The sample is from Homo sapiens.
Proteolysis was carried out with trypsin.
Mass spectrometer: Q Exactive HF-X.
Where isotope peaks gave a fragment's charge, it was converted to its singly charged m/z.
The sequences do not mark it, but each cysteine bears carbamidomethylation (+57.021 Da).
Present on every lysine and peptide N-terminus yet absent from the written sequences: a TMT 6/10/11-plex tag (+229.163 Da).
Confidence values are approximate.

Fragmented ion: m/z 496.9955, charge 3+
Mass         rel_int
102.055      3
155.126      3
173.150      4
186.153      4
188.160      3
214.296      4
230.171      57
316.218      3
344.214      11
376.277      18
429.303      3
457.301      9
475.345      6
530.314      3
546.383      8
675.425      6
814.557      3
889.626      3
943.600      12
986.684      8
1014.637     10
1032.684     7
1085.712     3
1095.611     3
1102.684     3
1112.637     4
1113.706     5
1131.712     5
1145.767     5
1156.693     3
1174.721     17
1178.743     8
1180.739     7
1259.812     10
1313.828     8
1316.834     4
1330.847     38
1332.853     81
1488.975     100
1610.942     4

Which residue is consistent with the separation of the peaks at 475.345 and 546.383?
Taking the difference yields 71.038, in agreement with alanine (A), residue mass 71.037.

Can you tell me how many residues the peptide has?
7 residues.

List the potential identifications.
* NLKEAVK, probability 0.99

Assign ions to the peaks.
y1 (376.277), y2 (475.345), y3 (546.383), y4 (675.425), y5 (1032.684), y6 (1145.767), b1 (344.214), b2 (457.301), b3 (814.557), b4 (943.600), b5 (1014.637), b6 (1113.706), a1 (316.218), a2 (429.303), a6 (1085.712), p (1488.975), imm E (102.055), tag ion (230.171)

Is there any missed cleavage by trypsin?
The number of missed sites is 1: after K3.